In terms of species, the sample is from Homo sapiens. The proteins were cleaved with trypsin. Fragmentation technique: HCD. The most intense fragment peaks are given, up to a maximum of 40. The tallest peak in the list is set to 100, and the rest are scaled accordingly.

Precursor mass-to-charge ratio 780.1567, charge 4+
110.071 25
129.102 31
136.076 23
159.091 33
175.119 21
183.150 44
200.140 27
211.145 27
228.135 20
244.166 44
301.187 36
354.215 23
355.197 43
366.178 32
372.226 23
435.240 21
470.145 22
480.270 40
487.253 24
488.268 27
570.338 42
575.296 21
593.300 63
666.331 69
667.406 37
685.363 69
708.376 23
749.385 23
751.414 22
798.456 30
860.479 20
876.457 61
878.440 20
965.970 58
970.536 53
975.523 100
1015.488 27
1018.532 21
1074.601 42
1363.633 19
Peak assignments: 244.166 is y2 +PK | 372.226 is y3 +Q | 487.253 is y4 +D | 749.385 is y6 +YV | 1015.488 is y8 +HE | 1363.633 is y11 +GYQ | 965.970 is y16^2 | 593.300 is b6 | 876.457 is b9 +PSV | 975.523 is b10 +V | 488.268 is b10^2 | 1074.601 is b11 +V | 129.102 is y1-18 | 354.215 is y3-18 | 355.197 is y3-17 | 575.296 is b6-18 | 228.135 is a3 | 183.150 is internal IP-28 | 211.145 is internal IP | 435.240 is internal PSHI | 110.071 is H immonium | 136.076 is Y immonium
Proposed sequence: ASPSHIPSVVVLPITQQGYQHEYVDQPK
Reliability: highly likely
Alternative assignments: n/a
PTMs: none | Chemical formula: C141H217N37O43 | Mass error: +1.5 ppm | Matched intensity: 56% | Cleavages seen: 11 of 27 | Protein: Semaphorin-6A (SEMA6A, Q9H2E6) | Protein positions: 807-834 | Taxon: Homo sapiens | Observed mass: 3116.598 Da | Stretches of unproven order: A1-I6, P7-V9, P13-Q17, G18-Q20, H21-E22, Y23-V24, P27-K28